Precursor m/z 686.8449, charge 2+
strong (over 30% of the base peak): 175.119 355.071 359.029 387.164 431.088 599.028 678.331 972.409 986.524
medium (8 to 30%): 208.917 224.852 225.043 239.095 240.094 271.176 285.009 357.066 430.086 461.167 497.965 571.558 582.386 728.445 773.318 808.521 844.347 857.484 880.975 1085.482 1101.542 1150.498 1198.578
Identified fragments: y1 +R (175.119); y7 (728.445); y8 +E (857.484); y9 +E (986.524); y10 +D (1101.542); b3 +RDD (387.164); b7 (773.318); b8 +A (844.347); b9 +Q (972.409); b10 +L (1085.482); b11 +L (1198.578); y2-NH3 (271.176); precursor-NH3^2+ (678.331)
What it could be:
1) RDDEEGAAQLLR	secure
Modified residues: none; Calculated mass: 1371.6743 Da; Precursor error: +0.7 ppm; Protein: Inositol 1,4,5-trisphosphate receptor type 3 (PTSG_06996, F2UDQ9); Taxon: Salpingoeca rosetta; Measured neutral mass: 1371.675 Da; Order not shown by the fragments: R1-D2, G6-A7

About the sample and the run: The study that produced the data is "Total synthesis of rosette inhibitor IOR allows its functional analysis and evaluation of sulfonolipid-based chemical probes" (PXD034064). The protease here was trypsin.